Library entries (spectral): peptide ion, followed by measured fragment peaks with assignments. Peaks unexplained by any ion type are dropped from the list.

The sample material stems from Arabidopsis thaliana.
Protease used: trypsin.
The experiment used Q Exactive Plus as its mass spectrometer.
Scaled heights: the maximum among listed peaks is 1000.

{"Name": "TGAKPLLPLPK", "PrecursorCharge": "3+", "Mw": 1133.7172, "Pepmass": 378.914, "data": [[101.108, 21, "imm. K"], [129.103, 444, "y1-H2O+"], [130.086, 48, "y1-NH3+"], [131.081, 55, "a2+"], [141.066, 29, "b2-H2O+"], [147.112, 132, "y1+"], [159.077, 104, "b2+"], [183.149, 154, "internal PL-CO"], [200.138, 30, "internal AK"], [211.143, 147, "internal PL"], [226.154, 151, "y2-H2O+"], [227.138, 20, "y2-NH3+"], [227.655, 76, "y4++"], [230.112, 17, "b3+"], [244.164, 1000, "y2+"], [324.226, 45, "internal PLL"], [339.239, 53, "y3-H2O+"], [357.249, 65, "y3+"], [358.206, 20, "b4+"], [454.298, 240, "y4+"], [550.337, 42, "b6-H2O+"], [567.380, 22, "y5+"], [568.342, 303, "b6+"], [681.422, 62, "b7+"], [777.520, 77, "y7+"]]}
Confidence: very strong, 99%

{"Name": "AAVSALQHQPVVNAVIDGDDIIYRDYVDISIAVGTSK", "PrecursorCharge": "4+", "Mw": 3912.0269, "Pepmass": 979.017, "data": [[115.087, 189, "a2+"], [129.102, 219, "y1-H2O+"], [136.075, 283, "imm. Y"], [143.082, 223, "b2+"], [143.118, 155, "internal AV-CO"], [147.112, 172, "y1+"], [169.133, 184, "internal PV-CO"], [171.111, 200, "internal AV"], [186.088, 212, "internal NA"], [197.127, 324, "internal PV"], [214.117, 188, "internal VN"], [226.118, 698, "internal QP"], [234.144, 213, "y2+"], [242.150, 323, "b3+"], [285.153, 485, "internal VNA"], [329.178, 171, "b4+"], [335.190, 166, "y3+"], [382.209, 187, "b5-H2O+"], [392.213, 546, "y4+"], [491.280, 365, "y5+"], [502.264, 293, "b10++"], [551.797, 389, "b11++"], [562.311, 483, "y6+"], [658.351, 267, "b13++"], [693.873, 1000, "b14++"], [762.431, 287, "y8+"], [875.512, 244, "y9+"], [906.484, 669, "b9+"], [990.531, 162, "y10+"], [1100.563, 354, "y20++"], [1102.583, 435, "b11+"], [1158.061, 451, "y21++"], [1201.663, 298, "b12+"], [1214.599, 929, "y22++"], [1264.135, 258, "y23++"], [1356.697, 221, "y25++"], [1386.766, 161, "b14+"]]}
Confidence: very strong, 99%

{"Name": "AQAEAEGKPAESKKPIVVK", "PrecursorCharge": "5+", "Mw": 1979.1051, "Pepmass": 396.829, "data": [[101.071, 17, "imm. Q"], [102.055, 319, "imm. E"], [129.103, 1000, "y1-H2O+"], [130.086, 232, "y1-NH3+"], [147.112, 349, "y1+"], [173.127, 41, "y3++"], [183.077, 315, "b2-NH3+"], [200.104, 208, "b2+"], [228.171, 16, "y2-H2O+"], [246.182, 108, "y2+"], [254.114, 16, "b3-NH3+"], [258.107, 24, "internal AEG"], [271.139, 51, "b3+"], [278.195, 31, "y5++"], [297.153, 40, "internal EGK-H2O"], [298.139, 53, "internal PAE"], [300.209, 27, "y8+++"], [310.211, 46, "internal PIV"], [315.168, 26, "internal EGK"], [345.250, 80, "y3+"], [383.154, 29, "b4-NH3+"], [409.284, 16, "internal PIVV"], [449.805, 50, "y8++"], [513.269, 32, "internal PAESK"], [527.650, 33, "y15+++"], [527.983, 38, "y15+++ 13C"], [555.382, 177, "y5+"], [598.376, 215, "y11++"], [683.491, 51, "y6+"], [690.935, 52, "y13++"]]}
Confidence: very strong, 99%